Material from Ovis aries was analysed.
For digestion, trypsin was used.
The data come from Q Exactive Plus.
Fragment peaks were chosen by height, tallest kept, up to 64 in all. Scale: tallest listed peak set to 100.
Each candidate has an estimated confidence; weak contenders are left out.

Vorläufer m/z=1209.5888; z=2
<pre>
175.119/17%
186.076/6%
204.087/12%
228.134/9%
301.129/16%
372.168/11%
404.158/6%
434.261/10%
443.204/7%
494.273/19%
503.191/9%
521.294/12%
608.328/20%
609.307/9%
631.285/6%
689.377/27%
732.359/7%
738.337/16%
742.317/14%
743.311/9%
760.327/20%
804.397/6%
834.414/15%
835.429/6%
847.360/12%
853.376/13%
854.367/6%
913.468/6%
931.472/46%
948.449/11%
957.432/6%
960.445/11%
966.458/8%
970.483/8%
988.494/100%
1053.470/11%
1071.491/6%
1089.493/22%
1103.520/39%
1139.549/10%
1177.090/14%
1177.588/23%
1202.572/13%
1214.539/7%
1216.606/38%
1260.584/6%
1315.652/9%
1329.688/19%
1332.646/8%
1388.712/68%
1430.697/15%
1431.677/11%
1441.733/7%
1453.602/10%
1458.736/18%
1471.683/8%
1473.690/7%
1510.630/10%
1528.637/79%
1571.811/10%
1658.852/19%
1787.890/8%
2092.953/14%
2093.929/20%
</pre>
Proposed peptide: LNC[Carbamidomethyl]DKESLEIIDGPPESSSSLK [99%]
Theoretical neutral mass: 2417.1632 Da; Intensity explained: 48%; Backbone bonds with an ion: 15 of 21; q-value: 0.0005; Source protein: CUB domain-containing protein (JEQ12_011725, A0A836CSK9); Location: 192-213; Species: Ovis aries; Measured neutral mass: 2417.163 Da; Termini: one end was not made by the enzyme; Residues whose order the peaks leave open: L1-N2, C3-D4, P15-E16, S19-K22
Ion assignments: 228.134 is b2 | 404.158 is int. C[Carbamidomethyl]DK | 434.261 is y4 | 503.191 is b4 | 521.294 is y5 | 608.328 is y6 | 631.285 is b5 | 742.317 is b6-H2O | 760.327 is b6 | 834.414 is y8 | 847.360 is b7 | 913.468 is y9-H2O | 931.472 is y9 | 960.445 is b8 | 970.483 is y10-H2O | 988.494 is y10 | 1089.493 is b9 | 1103.520 is y11 | 1202.572 is b10 | 1216.606 is y12 | 1315.652 is b11 | 1329.688 is y13 | 1458.736 is y14 | 1571.811 is y15 | 1658.852 is y16 | 1787.890 is y17